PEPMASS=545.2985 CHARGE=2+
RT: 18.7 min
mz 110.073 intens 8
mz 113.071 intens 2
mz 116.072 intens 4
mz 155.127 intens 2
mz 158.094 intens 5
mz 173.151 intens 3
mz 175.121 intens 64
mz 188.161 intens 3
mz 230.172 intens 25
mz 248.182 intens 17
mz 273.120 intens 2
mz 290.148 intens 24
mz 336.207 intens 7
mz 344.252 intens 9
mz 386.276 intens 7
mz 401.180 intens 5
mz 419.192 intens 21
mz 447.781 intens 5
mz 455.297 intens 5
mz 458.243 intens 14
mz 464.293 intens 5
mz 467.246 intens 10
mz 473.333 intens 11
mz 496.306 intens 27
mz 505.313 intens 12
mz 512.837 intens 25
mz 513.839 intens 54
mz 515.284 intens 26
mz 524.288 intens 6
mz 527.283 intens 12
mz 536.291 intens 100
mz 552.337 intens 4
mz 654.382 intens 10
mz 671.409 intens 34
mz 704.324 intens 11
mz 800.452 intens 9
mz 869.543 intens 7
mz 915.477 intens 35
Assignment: [TMT6plex]-RGLDEDR
ID confidence: strong
PTMs: a TMT 6/10/11-plex tag on the N-terminus | Chemical formula: C41[13C]4H77N14[15N]O16 | Protein match: Eukaryotic translation initiation factor 3 subunit A (EIF3A, Q14152) | Position in protein: 1020-1026 | Protein's organism: Homo sapiens | Measured neutral mass: 1088.582 Da
Peak annotations: 158.094: y1-17, 175.121: y1, 230.172: tag ion, 273.120: y2-17, 290.148: y2, 336.207: b4(2+), 386.276: b1, 401.180: y3-18, 419.192: y3, 458.243: b6(2+), 536.291: p-18(2+), 654.382: b4-17, 671.409: b4, 704.324: y6, 800.452: b5, 915.477: b6

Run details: Sample from Homo sapiens. Conditions of this sample: strain: NCI-H1155; material: cells; health: lung cancer cell line; dose: 1 µM; time: 3 h; extract: IMAC phosphopeptide enrichment; tmt channels: DMSO vehicle, foretinib, cabozantinib (duplicates each). For digestion, trypsin was used. Mass spectrometer used: Q Exactive.